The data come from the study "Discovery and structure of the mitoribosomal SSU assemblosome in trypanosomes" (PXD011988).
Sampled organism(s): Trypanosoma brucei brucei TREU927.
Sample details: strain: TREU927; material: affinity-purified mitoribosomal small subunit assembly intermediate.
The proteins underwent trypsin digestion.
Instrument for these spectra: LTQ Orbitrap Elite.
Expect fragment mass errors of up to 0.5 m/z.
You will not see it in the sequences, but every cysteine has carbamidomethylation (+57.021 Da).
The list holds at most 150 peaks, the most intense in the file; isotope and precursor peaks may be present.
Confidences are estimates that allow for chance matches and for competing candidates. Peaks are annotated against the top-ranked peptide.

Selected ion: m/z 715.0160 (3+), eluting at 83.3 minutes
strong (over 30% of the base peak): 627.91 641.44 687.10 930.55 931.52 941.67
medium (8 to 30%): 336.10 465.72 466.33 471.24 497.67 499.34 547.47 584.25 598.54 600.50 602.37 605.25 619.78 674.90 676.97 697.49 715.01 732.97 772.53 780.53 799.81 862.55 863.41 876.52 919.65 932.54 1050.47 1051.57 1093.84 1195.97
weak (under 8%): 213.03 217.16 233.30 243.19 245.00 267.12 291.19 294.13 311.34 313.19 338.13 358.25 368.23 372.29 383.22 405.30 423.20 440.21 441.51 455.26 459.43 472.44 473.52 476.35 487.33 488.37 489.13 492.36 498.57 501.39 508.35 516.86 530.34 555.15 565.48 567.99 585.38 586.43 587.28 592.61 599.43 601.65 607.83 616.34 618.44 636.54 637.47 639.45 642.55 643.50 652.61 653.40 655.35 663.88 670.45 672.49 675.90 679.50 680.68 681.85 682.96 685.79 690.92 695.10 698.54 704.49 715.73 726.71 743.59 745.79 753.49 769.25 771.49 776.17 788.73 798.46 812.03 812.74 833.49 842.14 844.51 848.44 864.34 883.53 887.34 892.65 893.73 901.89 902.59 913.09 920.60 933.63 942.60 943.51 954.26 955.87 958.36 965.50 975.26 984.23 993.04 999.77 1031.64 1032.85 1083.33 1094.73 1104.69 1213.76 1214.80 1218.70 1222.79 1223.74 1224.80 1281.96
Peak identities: [(930.55, "y8"), (931.52, "y8 M+1"), (641.44, "y11(2+)"), (465.72, "y8(2+)"), (547.47, "y9(2+)"), (697.49, "b6-18"), (1050.47, "b9"), (602.37, "b5"), (862.55, "b7"), (605.25, "y5"), (919.65, "b8"), (598.54, "b10-18(2+)"), (584.25, "b5-18"), (1093.84, "y9"), (1213.76, "b10"), (455.26, "b4"), (476.35, "y4"), (698.54, "b6-18 M+1"), (920.60, "b8 M+1"), (243.19, "b2"), (1214.80, "b10 M+1"), (833.49, "y7"), (585.38, "b5-18 M+1"), (358.25, "b3"), (1094.73, "y9 M+1"), (704.49, "y6")]
What it could be: {"ELDPFIFGMYPEVEELSK": 0.99}
Molecular formula: C100H147N19O31S | Precursor mass error: +1.4 ppm | Share of listed intensity explained: 31% | Backbone bonds with an ion: 12 of 17 | From protein: Large ribosomal subunit protein uL4m (Tb11.02.3810, Q385G8) | Position in protein: 21-38 | Measured neutral mass: 2142.026 Da